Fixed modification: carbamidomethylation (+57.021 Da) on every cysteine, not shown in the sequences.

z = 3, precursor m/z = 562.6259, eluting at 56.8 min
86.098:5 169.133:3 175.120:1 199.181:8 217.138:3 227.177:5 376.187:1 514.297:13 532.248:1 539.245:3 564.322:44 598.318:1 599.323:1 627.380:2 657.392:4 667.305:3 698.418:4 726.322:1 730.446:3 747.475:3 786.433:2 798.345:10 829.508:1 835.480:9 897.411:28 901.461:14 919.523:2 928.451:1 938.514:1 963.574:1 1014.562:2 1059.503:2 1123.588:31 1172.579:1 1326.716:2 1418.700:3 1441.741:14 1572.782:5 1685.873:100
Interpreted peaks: 175.120 is y1, 514.297 is y4, 627.380 is y5, 698.418 is y6, 835.480 is y7, 963.574 is y8, 1326.716 is y11, 1441.741 is y12, 1572.782 is y13, 1059.503 is b9, 1172.579 is b10, 217.138 is a2, 1685.873 is precursor, 86.098 is imm(L/I)
Proposed peptide: LMDYAEKHAIPIER (confident)
Theoretical neutral mass: 1684.8607 Da; Mass error: -2.8 ppm; Matched intensity: 48%; Backbone bonds with an ion: 9 of 13; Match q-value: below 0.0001; From protein: Argininosuccinate synthase (argG, Q3K7K0); Protein positions: 157-170; Taxon: Pseudomonas fluorescens

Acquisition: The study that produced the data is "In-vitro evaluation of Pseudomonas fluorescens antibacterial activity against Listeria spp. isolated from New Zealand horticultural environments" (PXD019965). Organism(s): Pseudomonas fluorescens. Pseudomonas fluorescens isolates from an apple packhouse that inhibit Listeria on solid media were profiled by whole-cell lysate proteomics to compare secretion system proteins, especially the type VI secretion system, among strains. Four strains were analysed. Conditions of this sample: material: cells; medium: BHI broth; time: 24 h growth; extract: whole-cell lysate, tryptic digest. Peptides were produced with trypsin as the protease. Mass spectrometer used: TripleTOF 6600.